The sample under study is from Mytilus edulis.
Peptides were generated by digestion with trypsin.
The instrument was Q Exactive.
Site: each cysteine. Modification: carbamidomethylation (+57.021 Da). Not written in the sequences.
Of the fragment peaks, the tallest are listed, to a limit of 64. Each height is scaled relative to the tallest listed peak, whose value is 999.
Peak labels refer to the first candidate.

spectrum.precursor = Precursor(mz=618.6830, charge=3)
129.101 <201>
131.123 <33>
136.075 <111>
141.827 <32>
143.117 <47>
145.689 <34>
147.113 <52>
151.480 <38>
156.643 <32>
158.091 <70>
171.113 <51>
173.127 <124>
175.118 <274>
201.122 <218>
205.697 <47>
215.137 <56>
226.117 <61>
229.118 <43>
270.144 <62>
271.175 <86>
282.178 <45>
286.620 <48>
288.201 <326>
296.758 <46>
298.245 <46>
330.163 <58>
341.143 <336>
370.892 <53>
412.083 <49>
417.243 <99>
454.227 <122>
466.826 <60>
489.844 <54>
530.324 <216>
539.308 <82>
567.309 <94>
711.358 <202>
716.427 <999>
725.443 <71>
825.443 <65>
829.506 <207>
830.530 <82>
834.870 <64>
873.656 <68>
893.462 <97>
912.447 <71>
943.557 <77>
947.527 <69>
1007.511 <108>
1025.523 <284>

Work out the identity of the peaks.
- 175.118: y1 +R
- 288.201: y2 +L
- 417.243: y3 +E
- 530.324: y4 +L
- 716.427: y6 +VS
- 829.506: y7 +L
- 943.557: y8 +N
- 454.227: b4
- 567.309: b5 +I
- 711.358: b7 +GS
- 1025.523: b10 +LSN
- 158.091: y1-NH3
- 271.175: y2-NH3
- 893.462: b9-H2O
- 1007.511: b10-H2O
- 143.117: int IG-CO
- 171.113: int IG
- 173.127: int SL-CO
- 201.122: int SL
- 226.117: int PQ
- 229.118: int DI
- 330.163: int SLE
- 341.143: int PQD

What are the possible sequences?
LPQDIGSLSNLVSLELR
Confidence in the match: very strong, 99%

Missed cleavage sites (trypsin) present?
None present.